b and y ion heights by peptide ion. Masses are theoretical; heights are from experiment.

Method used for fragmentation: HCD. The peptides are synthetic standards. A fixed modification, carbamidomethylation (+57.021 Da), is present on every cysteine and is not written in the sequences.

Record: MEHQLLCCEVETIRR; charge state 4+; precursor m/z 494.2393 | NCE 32
175.119=16 [y1+]
263.608=1 [b4++]
273.180=5 [y4++]
320.150=1 [b5++]
337.701=5 [y5++]
387.235=22 [y6++]
398.149=9 [b3+]
408.194=7 [y9+++]
451.756=24 [y7++]
526.208=25 [b4+]
531.772=69 [y8++]
545.352=2 [y4+]
571.956=4 [y13+++]
611.787=100 [y9++]
639.292=38 [b5+]
668.329=16 [y10++]
724.871=5 [y11++]
752.376=11 [b6+]
773.463=2 [y6+]
788.900=7 [y12++]

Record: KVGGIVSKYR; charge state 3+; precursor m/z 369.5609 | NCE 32
175.119=19 [y1+]
228.171=1 [b2+]
277.158=6 [y4++]
326.692=9 [y5++]
338.182=28 [y2+]
342.214=6 [b4+]
383.235=3 [y6++]
411.745=3 [y7++]
440.256=17 [y8++]
455.298=16 [b5+]
466.277=20 [y3+]
489.790=5 [y9++]
553.309=100 [y4+]
652.378=48 [y5+]
765.462=3 [y6+]
822.483=6 [y7+]
879.505=17 [y8+]

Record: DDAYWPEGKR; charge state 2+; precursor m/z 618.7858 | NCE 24
175.119=4 [y1+]
231.061=10 [b2+]
302.098=44 [b3+]
360.235=4 [y3+]
386.709=10 [y6++]
465.162=30 [b4+]
468.240=11 [y7++]
489.278=2 [y4+]
503.759=25 [y8++]
561.272=11 [y9++]
586.331=100 [y5+]
651.241=15 [b5+]
772.410=51 [y6+]
935.473=13 [y7+]
1006.510=3 [y8+]

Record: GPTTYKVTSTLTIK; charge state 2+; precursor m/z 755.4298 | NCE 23
147.113=66 [y1+]
155.081=11 [b2+]
256.129=16 [b3+]
260.197=50 [y2+]
357.177=23 [b4+]
361.245=49 [y3+]
474.329=13 [y4+]
495.813=5 [y9++]
520.240=36 [b5+]
575.376=8 [y5+]
625.835=31 [b12++]
627.869=49 [y11++]
648.335=37 [b6+]
662.408=34 [y6+]
678.393=35 [y12++]
726.919=28 [y13++]
747.404=79 [b7+]
763.456=80 [y7+]
848.451=20 [b8+]
862.524=100 [y8+]
935.483=8 [b9+]
990.619=83 [y9+]
1149.615=24 [b11+]
1153.683=41 [y10+]
1250.663=34 [b12+]
1254.730=14 [y11+]
1355.778=6 [y12+]
1363.747=24 [b13+]

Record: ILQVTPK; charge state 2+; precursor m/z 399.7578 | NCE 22
147.113=1 [y1+]
227.175=34 [b2+]
244.166=13 [y2+]
286.674=3 [y5++]
343.216=10 [y6++]
345.213=8 [y3+]
355.234=7 [b3+]
444.282=14 [y4+]
572.340=100 [y5+]
685.424=44 [y6+]

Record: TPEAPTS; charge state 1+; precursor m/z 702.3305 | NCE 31
199.108=29 [b2+]
304.150=88 [y3+]
328.150=21 [b3+]
375.187=21 [y4+]
399.187=100 [b4+]
496.240=7 [b5+]
504.230=2 [y5+]
597.288=12 [b6+]
601.283=11 [y6+]

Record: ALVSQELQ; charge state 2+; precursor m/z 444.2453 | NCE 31
147.076=2 [y1+]
185.128=62 [b2+]
371.229=37 [b4+]
703.362=100 [y6+]
816.446=9 [y7+]

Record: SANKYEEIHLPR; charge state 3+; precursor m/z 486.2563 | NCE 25
159.076=30 [b2+]
175.119=8 [y1+]
261.661=95 [y4++]
272.172=45 [y2+]
273.119=6 [b3+]
318.203=87 [y5++]
347.164=4 [b6++]
382.724=13 [y6++]
385.256=77 [y3+]
401.214=6 [b4+]
411.685=8 [b7++]
447.246=12 [y7++]
522.315=88 [y4+]
528.777=93 [y8++]
536.757=53 [b9++]
564.278=4 [b5+]
592.825=57 [y9++]
635.399=12 [y5+]
641.825=12 [b11++]
649.846=100 [y10++]
685.365=7 [y11++]
693.320=14 [b6+]
764.441=9 [y6+]
822.363=67 [b7+]
893.484=9 [y7+]
935.447=30 [b8+]
1056.547=10 [y8+]
1072.506=2 [b9+]

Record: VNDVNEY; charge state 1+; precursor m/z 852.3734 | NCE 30
214.119=19 [b2+]
329.146=100 [b3+]
425.167=5 [y3+]
428.214=11 [b4+]
542.257=6 [b5+]
671.299=6 [b6+]

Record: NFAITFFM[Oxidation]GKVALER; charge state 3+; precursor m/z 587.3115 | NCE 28
175.119=5 [y1+]
262.119=45 [b2+]
304.162=1 [y2+]
333.156=36 [b3+]
417.246=2 [y3+]
446.240=4 [b4+]
460.255=3 [y8++]
488.283=4 [y4+]
533.789=14 [y9++]
587.292=14 [b10++]
587.351=18 [y5+]
607.324=21 [y10++]
657.847=73 [y11++]
714.389=59 [y12++]
749.908=100 [y13++]
772.468=6 [y7+]
823.442=3 [y14++]
919.503=4 [y8+]
1066.571=4 [y9+]

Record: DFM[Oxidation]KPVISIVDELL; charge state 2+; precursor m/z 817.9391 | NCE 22
245.186=23 [y2+]
374.229=9 [y3+]
410.138=6 [b3+]
467.739=6 [b8++]
489.255=9 [y4+]
524.281=29 [b9++]
538.233=5 [b4+]
573.815=23 [b10++]
588.324=10 [y5+]
631.328=100 [b11++]
695.850=43 [b12++]
701.408=5 [y6+]
734.354=12 [b6+]
752.392=15 [b13++]
788.440=12 [y7+]
847.438=34 [b7+]
934.470=15 [b8+]
1047.554=28 [b9+]
1097.645=8 [y10+]
1146.623=21 [b10+]
1261.650=23 [b11+]
1390.692=18 [b12+]

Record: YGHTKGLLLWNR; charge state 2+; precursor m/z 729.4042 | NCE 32
175.119=18 [y1+]
289.162=9 [y2+]
358.151=47 [b3+]
459.199=24 [b4+]
475.241=15 [y3+]
500.309=3 [y8++]
550.832=5 [y9++]
587.294=7 [b5+]
588.325=21 [y4+]
619.362=33 [y10++]
644.315=3 [b6+]
647.873=19 [y11++]
701.409=19 [y5+]
757.399=6 [b7+]
814.493=13 [y6+]
870.483=6 [b8+]
871.515=100 [y7+]
983.567=5 [b9+]
999.610=64 [y8+]
1100.657=67 [y9+]
1169.647=3 [b10+]

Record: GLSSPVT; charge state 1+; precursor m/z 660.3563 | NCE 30
120.066=1 [y1+]
171.113=4 [b2+]
219.134=2 [y2+]
258.145=2 [b3+]
316.187=100 [y3+]
345.177=4 [b4+]
403.219=16 [y4+]
442.230=5 [b5+]
490.251=5 [y5+]
541.298=13 [b6+]